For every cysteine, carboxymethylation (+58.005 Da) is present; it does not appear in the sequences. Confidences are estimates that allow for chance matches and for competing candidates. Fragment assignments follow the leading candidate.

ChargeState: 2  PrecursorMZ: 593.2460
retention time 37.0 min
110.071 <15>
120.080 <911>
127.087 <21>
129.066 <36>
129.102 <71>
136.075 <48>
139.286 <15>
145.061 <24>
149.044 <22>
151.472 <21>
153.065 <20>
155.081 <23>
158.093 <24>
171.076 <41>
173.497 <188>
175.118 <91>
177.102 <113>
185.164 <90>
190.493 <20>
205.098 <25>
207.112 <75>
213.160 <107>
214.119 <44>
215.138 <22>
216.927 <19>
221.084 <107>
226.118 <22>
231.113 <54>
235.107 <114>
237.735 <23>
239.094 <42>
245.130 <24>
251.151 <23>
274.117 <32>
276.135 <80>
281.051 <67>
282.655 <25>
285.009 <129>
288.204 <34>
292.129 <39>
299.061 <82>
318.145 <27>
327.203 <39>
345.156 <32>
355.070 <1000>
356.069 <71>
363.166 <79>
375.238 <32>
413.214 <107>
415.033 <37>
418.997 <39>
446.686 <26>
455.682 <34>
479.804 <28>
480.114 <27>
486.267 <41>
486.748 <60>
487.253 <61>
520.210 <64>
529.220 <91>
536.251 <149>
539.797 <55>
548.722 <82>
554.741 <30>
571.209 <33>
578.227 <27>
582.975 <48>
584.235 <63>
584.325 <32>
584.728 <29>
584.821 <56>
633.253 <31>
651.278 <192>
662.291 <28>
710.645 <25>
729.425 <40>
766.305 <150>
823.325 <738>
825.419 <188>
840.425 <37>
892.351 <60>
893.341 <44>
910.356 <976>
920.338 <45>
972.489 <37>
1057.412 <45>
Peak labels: 175.118 [y1], 288.204 [y2], 375.238 [y3], 536.251 [y4], 651.278 [y5], 766.305 [y6], 823.325 [y7], 910.356 [y8], 455.682 [y8^2], 529.220 [y9^2], 129.066 [b2], 276.135 [b3], 363.166 [b4], 158.093 [y1-NH3], 892.351 [y8-H2O], 893.341 [y8-NH3], 520.210 [y9-H2O^2], 548.722 [y10-H2O^2], 345.156 [b4-H2O], 584.235 [precursor-H2O^2], 584.728 [precursor-NH3^2], 145.061 [internal SG], 177.102 [internal GF-CO], 205.098 [internal GF], 207.112 [internal FS-CO], 235.107 [internal FS], 274.117 [internal GFS-H2O], 292.129 [internal GFS], 120.080 [F immonium]
Sequence: AGFSGDDCSLR
How sure: confident
Modifications: only the fixed ones | Mass error: +0.5 ppm | Share of listed intensity explained: 54% | Backbone bonds with an ion: 9 of 10 | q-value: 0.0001 | Observed mass: 1184.477 Da

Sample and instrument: In terms of species, the sample is from Sus scrofa. Sample details: material: small intestinal submucosa; treatment: decellularized (commercial). The peptides result from digestion with trypsin. Instrument used: Orbitrap Fusion.